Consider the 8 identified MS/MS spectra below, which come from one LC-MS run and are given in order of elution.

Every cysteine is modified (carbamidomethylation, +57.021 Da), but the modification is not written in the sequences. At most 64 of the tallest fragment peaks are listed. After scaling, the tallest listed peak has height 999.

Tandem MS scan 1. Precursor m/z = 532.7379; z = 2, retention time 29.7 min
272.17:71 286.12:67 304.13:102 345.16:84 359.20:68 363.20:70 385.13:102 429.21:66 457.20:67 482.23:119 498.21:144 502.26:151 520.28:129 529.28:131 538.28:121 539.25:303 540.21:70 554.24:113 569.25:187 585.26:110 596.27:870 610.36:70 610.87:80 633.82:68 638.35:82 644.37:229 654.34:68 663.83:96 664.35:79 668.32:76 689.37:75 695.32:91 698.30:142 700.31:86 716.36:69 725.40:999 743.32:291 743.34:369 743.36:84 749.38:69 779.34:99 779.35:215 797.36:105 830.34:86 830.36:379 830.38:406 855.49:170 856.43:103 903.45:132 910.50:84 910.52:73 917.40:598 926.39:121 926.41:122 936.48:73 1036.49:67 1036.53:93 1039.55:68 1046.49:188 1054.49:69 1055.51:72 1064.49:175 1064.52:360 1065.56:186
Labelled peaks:
mz,ion
482.23,y4
539.25,y5 +G
596.27,y6 +G
743.34,y7 +F
830.36,y8 +S
917.40,y9 +S
304.13,b3-H2O
Candidate: FSSFGGYDGK
Chance of being right: 99%
Close rivals: none
Calculated monoisotopic mass: 1063.4611 Da

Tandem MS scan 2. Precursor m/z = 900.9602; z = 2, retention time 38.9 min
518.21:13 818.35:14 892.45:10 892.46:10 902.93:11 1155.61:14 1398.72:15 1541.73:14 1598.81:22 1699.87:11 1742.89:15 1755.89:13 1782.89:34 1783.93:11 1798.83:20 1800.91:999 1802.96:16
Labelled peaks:
mz,ion
1155.61,y10
1398.72,y12 +DK
1598.81,y14 +AE
1699.87,y15 +T
518.21,b5
818.35,b8 +KGD
1541.73,b14
892.45,precursor-NH3 2+
1800.91,precursor
Candidate: TTAEDKGDYYLLNGIK
Chance of being right: 90%
Close rivals: none
Calculated monoisotopic mass: 1799.8941 Da

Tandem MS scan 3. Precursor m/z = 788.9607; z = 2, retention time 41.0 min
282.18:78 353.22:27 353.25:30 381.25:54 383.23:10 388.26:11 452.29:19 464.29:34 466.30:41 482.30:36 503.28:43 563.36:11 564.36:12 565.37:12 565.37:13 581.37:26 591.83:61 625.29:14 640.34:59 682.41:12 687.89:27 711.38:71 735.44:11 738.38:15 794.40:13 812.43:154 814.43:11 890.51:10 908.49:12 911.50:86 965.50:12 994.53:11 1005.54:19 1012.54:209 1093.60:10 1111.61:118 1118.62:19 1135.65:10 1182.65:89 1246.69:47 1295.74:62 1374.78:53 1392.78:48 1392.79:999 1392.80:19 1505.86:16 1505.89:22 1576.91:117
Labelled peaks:
mz,ion
388.26,y3 +LQK
503.28,y4 +D
640.34,y5 +H
711.38,y6 +A
812.43,y7 +T
911.50,y8 +V
1012.54,y9 +T
1111.61,y10 +V
1182.65,y11 +A
591.83,y11 2+
1295.74,y12 +L
1392.78,y13 +P
1505.86,y14 +I
282.18,b3 +AIP
466.30,b5 +LA
565.37,b6 +V
994.53,y9-H2O
1093.60,y10-H2O
1374.78,y13-H2O
687.89,y13-H2O 2+
1576.91,precursor
381.25,internal PLAV
482.30,internal PLAVT
581.37,internal PLAVTV
Candidate: AIPLAVTVTAHDLQK
Chance of being right: 99%
Close rivals: none
Calculated monoisotopic mass: 1575.8984 Da

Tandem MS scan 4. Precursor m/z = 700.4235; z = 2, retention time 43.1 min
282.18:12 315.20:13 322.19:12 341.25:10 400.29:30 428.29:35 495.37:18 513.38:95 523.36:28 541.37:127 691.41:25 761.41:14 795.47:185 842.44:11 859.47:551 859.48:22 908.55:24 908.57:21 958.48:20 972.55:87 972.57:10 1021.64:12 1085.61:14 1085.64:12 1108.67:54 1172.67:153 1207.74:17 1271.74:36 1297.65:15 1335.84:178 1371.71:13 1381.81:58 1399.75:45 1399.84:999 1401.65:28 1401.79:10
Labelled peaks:
mz,ion
859.47,y7
972.55,y8 +I
1085.64,y9 +I
1172.67,y10 +S
1271.74,y11 +V
428.29,b4
541.37,b5 +I
795.47,y7-CH4SO
842.44,y7-NH3
1021.64,y9-CH4SO
1108.67,y10-CH4SO
1207.74,y11-CH4SO
523.36,b5-H2O
400.29,a4
513.38,a5
691.41,precursor-H2O 2+
1399.84,precursor
Candidate: KVSIIPLEM(ox)VVR
Chance of being right: 90%
Close rivals: none
Calculated monoisotopic mass: 1398.8269 Da

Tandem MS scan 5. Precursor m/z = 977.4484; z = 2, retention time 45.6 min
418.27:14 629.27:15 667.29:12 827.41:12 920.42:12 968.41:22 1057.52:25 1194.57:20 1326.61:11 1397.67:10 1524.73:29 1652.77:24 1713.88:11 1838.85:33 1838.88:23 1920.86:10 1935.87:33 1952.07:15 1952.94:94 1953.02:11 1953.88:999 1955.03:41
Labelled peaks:
mz,ion
418.27,y4
1057.52,y9
1194.57,y10 +H
1524.73,y14
1652.77,y15 +Q
1838.85,y16 +W
629.27,b6
968.41,b9 +MHA
1953.88,precursor
Candidate: DWQGAAMHAEYFESIAK
Chance of being right: 90%
Close rivals: none
Calculated monoisotopic mass: 1952.8727 Da

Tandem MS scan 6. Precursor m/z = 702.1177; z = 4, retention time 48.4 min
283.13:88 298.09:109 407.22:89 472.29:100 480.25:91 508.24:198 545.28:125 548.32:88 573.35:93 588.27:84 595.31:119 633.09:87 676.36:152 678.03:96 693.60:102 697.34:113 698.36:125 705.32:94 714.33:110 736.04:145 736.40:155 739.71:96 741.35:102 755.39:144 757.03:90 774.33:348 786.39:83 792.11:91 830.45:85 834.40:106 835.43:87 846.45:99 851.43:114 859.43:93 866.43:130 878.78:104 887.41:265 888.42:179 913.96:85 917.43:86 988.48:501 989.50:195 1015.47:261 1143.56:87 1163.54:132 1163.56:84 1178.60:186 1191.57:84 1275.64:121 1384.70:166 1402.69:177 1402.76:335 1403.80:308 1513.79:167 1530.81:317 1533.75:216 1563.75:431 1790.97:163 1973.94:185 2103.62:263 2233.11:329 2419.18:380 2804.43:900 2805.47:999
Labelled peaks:
mz,ion
736.40,y6
851.43,y7 +D
988.48,y8 +H
1402.69,y12
1530.81,y13 +K
1790.97,y15 +FL
678.03,y17 3+ +IQ
774.33,b6
887.41,b7 +I
1015.47,b8 +Q
508.24,b8 2+
1275.64,b10 +FL
2233.11,b18
834.40,y7-NH3
588.27,y10-NH3 2+
1384.70,y12-H2O
1513.79,y13-NH3
Candidate: MEMRPEIQFLKPLGFHDYNALQK
Chance of being right: 90%
Close rivals: none
Calculated monoisotopic mass: 2804.4142 Da

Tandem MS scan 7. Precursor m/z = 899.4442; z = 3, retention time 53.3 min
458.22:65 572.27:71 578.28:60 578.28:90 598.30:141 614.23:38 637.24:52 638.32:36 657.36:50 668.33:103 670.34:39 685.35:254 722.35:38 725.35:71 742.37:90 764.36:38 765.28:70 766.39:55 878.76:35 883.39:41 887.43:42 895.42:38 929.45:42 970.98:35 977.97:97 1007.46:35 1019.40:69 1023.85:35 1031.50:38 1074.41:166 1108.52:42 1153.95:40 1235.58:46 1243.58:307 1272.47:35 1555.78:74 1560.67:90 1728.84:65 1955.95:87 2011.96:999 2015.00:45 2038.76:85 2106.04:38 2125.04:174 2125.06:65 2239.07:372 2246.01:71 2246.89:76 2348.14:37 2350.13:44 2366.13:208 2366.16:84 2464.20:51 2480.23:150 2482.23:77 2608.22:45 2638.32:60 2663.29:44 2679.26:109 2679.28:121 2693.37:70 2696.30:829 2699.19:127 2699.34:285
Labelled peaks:
mz,ion
1031.50,y7
1243.58,y9 +PD
722.35,y11 2+ +SI
1728.84,y14 +GDL
929.45,y15 2+ +E
977.97,y16 2+ +P
2011.96,y17 +G
2125.04,y18 +L
2239.07,y19 +N
2480.23,y21 +LQ
458.22,b4
572.27,b5 +N
685.35,b6 +L
742.37,b7 +G
2350.13,y20-NH3
668.33,b6-NH3
725.35,b7-NH3
1235.58,b12-H2O
657.36,a6
2696.30,precursor
Candidate: SELQNLGPEGDLSIPDFRDQFYR
Chance of being right: 90%
Close rivals: none
Calculated monoisotopic mass: 2695.2878 Da

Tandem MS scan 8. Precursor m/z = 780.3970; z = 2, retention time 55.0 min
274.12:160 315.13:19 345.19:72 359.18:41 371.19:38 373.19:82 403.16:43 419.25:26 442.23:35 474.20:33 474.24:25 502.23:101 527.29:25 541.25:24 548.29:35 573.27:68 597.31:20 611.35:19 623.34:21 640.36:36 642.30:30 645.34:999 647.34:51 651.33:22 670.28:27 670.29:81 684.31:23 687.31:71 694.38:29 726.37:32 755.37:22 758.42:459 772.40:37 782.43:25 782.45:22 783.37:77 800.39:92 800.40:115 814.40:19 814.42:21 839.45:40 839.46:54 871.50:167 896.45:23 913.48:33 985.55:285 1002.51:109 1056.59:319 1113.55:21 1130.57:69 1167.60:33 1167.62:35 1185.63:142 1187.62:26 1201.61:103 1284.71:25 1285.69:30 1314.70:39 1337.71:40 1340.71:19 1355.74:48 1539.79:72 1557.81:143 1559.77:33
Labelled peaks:
mz,ion
726.37,y6
839.45,y7 +L
1002.51,y8 +Y
1130.57,y9 +Q
1201.61,y10 +A
1314.70,y11 +I
359.18,b3 +MNI
1113.55,y9-NH3
541.25,b5-NH3
1559.77,precursor
Candidate: MNIAQYLDSTYLK
Chance of being right: 90%
Close rivals: none
Calculated monoisotopic mass: 1558.7701 Da

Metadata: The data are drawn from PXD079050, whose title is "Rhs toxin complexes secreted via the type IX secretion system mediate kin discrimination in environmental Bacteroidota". Taxon: Chryseobacterium nematophagum. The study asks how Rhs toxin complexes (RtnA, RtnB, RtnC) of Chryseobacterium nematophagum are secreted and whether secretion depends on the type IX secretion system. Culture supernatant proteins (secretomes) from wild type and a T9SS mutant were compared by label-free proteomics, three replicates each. The sample: material: culture supernatant (secreted proteins); time: overnight culture; extract: TCA precipitation. Proteins were cut into peptides with trypsin. Which instrument? timsTOF HT.